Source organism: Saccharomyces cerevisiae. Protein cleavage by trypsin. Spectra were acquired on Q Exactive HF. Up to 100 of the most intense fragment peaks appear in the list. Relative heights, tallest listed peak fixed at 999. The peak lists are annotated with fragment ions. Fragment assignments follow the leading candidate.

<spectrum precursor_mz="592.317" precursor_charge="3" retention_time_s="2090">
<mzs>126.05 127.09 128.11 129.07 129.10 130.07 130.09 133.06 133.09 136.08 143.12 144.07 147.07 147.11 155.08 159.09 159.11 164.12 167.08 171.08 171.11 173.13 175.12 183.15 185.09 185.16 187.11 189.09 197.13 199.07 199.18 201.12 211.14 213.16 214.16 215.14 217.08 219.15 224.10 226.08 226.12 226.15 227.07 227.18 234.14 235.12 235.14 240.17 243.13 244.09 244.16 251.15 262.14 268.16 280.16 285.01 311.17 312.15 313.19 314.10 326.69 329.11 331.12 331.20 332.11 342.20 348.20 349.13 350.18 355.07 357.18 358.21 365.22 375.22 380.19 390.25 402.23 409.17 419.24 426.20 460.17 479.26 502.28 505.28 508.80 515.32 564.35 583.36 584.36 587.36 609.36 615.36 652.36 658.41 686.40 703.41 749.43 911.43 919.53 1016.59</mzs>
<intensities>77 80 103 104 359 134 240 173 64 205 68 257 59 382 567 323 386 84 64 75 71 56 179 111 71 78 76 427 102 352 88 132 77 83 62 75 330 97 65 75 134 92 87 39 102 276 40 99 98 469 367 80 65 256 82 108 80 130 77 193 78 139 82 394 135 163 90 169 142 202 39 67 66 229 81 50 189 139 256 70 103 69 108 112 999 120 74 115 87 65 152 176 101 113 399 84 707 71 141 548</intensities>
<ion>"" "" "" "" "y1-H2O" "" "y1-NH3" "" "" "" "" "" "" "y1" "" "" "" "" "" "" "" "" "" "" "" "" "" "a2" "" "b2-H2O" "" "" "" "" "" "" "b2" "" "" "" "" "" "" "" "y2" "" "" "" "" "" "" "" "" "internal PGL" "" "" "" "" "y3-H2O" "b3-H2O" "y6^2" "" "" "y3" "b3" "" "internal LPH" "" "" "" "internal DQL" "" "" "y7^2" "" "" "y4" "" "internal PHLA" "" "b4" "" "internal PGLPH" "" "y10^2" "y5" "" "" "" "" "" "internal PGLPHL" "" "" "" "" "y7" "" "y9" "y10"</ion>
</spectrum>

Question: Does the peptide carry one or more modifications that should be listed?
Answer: No modification to report.

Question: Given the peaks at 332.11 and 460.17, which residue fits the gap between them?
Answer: The spacing comes out at 128.06. That corresponds to glutamine (Q), residue mass 128.06.

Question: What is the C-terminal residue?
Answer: The residue is lysine (K).

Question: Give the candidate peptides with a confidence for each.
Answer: DTDQLSVPGLPHLAPSK (0.99)

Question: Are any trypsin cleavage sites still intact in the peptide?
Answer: No.